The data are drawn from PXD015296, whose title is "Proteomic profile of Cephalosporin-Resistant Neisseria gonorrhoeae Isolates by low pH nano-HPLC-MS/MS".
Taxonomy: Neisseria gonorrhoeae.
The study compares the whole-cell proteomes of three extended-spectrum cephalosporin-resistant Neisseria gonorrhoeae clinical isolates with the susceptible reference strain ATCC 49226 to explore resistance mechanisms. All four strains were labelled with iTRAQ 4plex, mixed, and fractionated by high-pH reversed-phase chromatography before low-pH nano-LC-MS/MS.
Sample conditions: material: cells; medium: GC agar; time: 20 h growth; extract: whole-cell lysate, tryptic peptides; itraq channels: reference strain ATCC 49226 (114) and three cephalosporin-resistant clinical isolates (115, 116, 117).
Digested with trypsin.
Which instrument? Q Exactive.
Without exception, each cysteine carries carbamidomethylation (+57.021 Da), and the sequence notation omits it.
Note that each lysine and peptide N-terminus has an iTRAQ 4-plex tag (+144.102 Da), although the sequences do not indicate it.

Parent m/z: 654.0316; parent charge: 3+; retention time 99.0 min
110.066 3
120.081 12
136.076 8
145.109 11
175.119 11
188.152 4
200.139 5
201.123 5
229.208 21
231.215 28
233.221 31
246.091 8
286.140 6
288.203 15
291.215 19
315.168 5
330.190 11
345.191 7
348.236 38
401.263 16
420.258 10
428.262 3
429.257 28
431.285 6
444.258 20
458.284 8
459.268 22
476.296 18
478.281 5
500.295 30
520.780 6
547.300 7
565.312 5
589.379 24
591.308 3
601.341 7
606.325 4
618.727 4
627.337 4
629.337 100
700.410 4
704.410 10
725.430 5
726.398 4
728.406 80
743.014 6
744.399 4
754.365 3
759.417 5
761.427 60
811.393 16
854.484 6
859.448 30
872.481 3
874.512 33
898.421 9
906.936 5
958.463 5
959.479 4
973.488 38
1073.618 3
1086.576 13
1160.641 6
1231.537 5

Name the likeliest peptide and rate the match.
ANVAEVMNIIGDIQGK (99%)

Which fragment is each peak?
cleaved tag 145.109
a1+ 188.152
int MN 246.091
int IGD 286.140
y1+ 291.215
b2+ 330.190
y2+ 348.236
a3+ 401.263
b3+ 429.257
y3-H2O+ 458.284
y3-NH3+ 459.268
y3+ 476.296
b4+ 500.295
y4+ 589.379
a5+ 601.341
b5+ 629.337
a6+ 700.410
y5+ 704.410
b6+ 728.406
y6-NH3+ 744.399
y6+ 761.427
b7+ 859.448
y7+ 874.512
b8+ 973.488
b9+ 1086.576

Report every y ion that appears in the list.
y1, y2, y3, y4, y5, y6 and y7.

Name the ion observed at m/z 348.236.
The peak at m/z 348.236 comes from y2+, that is, the last 2 residues (GK), charge 1+.

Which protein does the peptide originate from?
Ribose-phosphate pyrophosphokinase (prs, A0A378W0L0), residues 226 to 241.